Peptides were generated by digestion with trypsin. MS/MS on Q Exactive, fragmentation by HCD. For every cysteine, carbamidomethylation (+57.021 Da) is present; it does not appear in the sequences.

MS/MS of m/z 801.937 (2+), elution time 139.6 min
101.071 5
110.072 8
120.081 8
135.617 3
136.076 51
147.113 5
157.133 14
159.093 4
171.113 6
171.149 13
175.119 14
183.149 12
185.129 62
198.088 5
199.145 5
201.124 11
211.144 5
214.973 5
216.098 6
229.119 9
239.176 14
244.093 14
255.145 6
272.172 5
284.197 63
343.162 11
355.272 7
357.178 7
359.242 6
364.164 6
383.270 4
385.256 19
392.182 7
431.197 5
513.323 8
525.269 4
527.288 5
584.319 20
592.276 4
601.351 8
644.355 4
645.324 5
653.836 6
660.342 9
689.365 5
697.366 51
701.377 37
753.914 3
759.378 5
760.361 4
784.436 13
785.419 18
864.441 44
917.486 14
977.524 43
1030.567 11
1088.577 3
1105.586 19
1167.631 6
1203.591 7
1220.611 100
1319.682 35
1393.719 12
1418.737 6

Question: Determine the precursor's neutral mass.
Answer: Taking the proton mass 1.00728 off the m/z and then multiplying by 2 gives 1601.859 Da.

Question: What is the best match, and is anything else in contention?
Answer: LAVVDQLYGMQPIR (confidence 0.98)

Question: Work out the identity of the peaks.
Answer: 101.071 immonium Q, 136.076 immonium Y, 157.133 a2, 171.113 internal AV, 171.149 internal VV-CO, 175.119 y1, 183.149 internal PI-CO, 185.129 b2, 199.145 internal VV, 211.144 internal PI, 216.098 internal DQ-CO, 244.093 internal DQ, 284.197 b3, 343.162 internal VDQ, 355.272 a4, 357.178 internal DQL, 383.270 b4, 385.256 y3, 644.355 y5, 660.342 y11++, 701.377 y6, 864.441 y7, 977.524 y8, 1105.586 y9, 1203.591 y10-NH3, 1220.611 y10, 1319.682 y11, 1418.737 y12

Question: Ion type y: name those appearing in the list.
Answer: y1, y3, y5, y6, y7, y8, y9, y10, y11 and y12.

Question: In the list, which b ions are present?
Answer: b2, b3 and b4.